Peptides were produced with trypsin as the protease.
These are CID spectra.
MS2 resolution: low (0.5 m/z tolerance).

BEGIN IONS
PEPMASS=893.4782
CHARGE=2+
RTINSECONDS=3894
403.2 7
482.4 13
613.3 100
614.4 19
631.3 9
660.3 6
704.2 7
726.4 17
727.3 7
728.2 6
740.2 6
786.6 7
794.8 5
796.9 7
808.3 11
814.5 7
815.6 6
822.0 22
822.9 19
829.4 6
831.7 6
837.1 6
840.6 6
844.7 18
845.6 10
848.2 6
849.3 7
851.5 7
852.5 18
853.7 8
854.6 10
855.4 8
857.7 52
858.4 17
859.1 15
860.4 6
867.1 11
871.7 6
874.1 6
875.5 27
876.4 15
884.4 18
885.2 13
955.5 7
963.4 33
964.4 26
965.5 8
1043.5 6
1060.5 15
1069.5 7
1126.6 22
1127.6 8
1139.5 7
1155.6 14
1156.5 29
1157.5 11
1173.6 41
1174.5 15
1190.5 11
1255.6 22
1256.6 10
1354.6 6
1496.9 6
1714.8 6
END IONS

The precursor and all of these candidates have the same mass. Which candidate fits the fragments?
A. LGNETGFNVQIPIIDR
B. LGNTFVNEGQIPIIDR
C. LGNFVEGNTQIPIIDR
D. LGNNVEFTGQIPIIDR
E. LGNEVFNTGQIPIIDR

Option: C; peptide: LGNFVEGNTQIPIIDR.

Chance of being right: 99%
Labelled peaks:
| m/z | ion |
|---|---|
| 403.2 | y3 |
| 613.3 | y5 |
| 614.4 | y5 13C |
| 660.3 | b6 |
| 726.4 | y6 |
| 727.3 | y6 13C |
| 808.3 | y14++ |
| 837.1 | y15++ |
| 854.6 | y7 |
| 884.4 | precursor-H2O++ |
| 955.5 | y8 |
| 1043.5 | b10-NH3 |
| 1060.5 | b10 |
| 1069.5 | y9 |
| 1126.6 | y10 |
| 1127.6 | y10 13C |
| 1155.6 | b11-H2O |
| 1156.5 | b11-NH3 |
| 1157.5 | b11-NH3 13C |
| 1173.6 | b11 |
| 1174.5 | b11 13C |
| 1255.6 | y11 |
| 1256.6 | y11 13C |
| 1354.6 | y12 |
| 1496.9 | b14 |